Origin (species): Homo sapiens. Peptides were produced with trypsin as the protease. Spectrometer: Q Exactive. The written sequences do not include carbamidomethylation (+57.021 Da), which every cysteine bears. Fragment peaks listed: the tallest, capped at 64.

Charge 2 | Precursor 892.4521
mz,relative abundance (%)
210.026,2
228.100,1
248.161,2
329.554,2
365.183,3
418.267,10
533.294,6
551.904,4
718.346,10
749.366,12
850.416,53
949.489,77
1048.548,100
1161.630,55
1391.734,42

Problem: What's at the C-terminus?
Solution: Lysine, symbol K.

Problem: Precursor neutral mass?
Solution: 1782.890 Da. Working: subtract the proton mass 1.00728 from the m/z, then multiply by 2.

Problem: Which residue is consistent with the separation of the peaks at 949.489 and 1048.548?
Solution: The gap is 99.059, which matches valine (V), residue mass 99.068.

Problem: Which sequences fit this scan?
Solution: STGFETLVVTSEDGITK - confident, 99%

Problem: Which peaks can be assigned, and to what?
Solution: b3-H2O (228.100), y2 (248.161), y4 (418.267), y5 (533.294), b7-H2O (718.346), y7 (749.366), y8 (850.416), y9 (949.489), y10 (1048.548), y11 (1161.630), y13 (1391.734)

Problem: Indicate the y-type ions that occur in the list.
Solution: y2, y4, y5, y7, y8, y9, y10, y11 and y13.

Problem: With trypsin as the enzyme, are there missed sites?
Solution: Missed sites: 0.